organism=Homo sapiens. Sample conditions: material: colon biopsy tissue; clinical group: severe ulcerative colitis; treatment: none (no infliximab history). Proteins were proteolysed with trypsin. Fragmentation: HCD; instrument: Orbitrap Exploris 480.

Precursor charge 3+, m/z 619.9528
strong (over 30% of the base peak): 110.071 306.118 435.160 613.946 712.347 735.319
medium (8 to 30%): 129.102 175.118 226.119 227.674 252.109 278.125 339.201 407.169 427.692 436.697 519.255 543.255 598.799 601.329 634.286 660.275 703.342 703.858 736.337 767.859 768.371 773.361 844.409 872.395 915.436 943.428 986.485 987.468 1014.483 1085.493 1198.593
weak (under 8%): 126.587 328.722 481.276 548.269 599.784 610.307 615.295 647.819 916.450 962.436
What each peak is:
175.118 → y1
519.255 → y5
634.286 → y6
735.319 → y7
872.395 → y8
436.697 → y8^2
943.428 → y9
1085.493 → y11
543.255 → y11^2
1198.593 → y12
599.784 → y12^2
712.347 → y14^2
306.118 → b3
435.160 → b4
660.275 → b6
773.361 → b7
844.409 → b8
915.436 → b9
986.485 → b10
427.692 → y8-H2O^2
703.342 → y14-H2O^2
767.859 → y15-H2O^2
768.371 → y15-NH3^2
278.125 → a3
407.169 → a4
613.946 → p-H2O^3
226.119 → internal-PQ
481.276 → internal-PQLAA
110.071 → immonium H
Matches:
  (pyro)-QGHEPQLAAAHTDGASER	99%
PTMs: cyclisation to pyroglutamate on the N-terminus
Mass error: -1.9 ppm
Share of listed intensity explained: 80%
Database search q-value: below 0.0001
Protein: V-type proton ATPase 116 kDa subunit a 3 (TCIRG1, Q13488)
Location: 134-151
Taxon: Homo sapiens
Neutral mass: 1856.837 Da